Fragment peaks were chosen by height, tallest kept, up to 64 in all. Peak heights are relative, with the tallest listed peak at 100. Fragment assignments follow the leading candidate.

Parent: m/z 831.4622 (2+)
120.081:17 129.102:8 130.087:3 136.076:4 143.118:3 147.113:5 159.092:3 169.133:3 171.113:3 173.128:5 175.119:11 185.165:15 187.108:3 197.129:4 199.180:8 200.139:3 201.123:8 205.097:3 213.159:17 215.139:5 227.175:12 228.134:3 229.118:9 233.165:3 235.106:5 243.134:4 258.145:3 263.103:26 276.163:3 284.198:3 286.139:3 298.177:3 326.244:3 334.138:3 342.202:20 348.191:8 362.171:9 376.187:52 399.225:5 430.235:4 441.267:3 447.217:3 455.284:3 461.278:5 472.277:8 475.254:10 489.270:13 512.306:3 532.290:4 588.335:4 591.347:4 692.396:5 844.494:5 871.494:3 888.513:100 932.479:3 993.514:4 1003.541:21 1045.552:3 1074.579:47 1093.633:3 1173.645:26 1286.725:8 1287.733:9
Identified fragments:
- immonium F, 120.081
- internal-VA-CO, 143.118
- internal-PV-CO, 169.133
- internal-VA, 171.113
- internal-VT-CO, 173.128
- y_1, 175.119
- internal-LV-CO, 185.165
- internal-PV, 197.129
- internal-IL-CO, 199.180
- internal-VT, 201.123
- internal-LV, 213.159
- internal-TL, 215.139
- internal-IL, 227.175
- internal-DI, 229.118
- a_2, 235.106
- b_2, 263.103
- internal-LVA, 284.198
- internal-VAD, 286.139
- internal-PVT, 298.177
- internal-ILV, 326.244
- internal-DIL, 342.202
- a_3, 348.191
- b_3, 376.187
- internal-LVAD, 399.225
- internal-DILV, 441.267
- a_4, 461.278
- b_4, 489.270
- internal-PVTTL, 512.306
- b_5, 588.335
- y_5, 591.347
- y_6, 692.396
- y_8-NH3, 871.494
- y_8, 888.513
- y_9, 1003.541
- y_10, 1074.579
- y_11, 1173.645
- y_12, 1286.725
- y_12 M+1, 1287.733
Ranked matches: {"FDILVADPVTTLTTR": "99%"}
Modified residues: none; Calculated monoisotopic mass: 1660.9036 Da; Error: +3.8 ppm; Measured neutral mass: 1660.910 Da; Stretches of unproven order: F1-D2, P8-V9, T11-T14

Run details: Species of origin: Salmonella enterica subsp. enterica serovar Cerro. Experimental condition: strain: Cerro 87; material: cell lysate pull-down; medium: LB; treatment: PT-modified DNA probe B12 pull-down. Digestion was done with trypsin. MS/MS acquired on Q Exactive.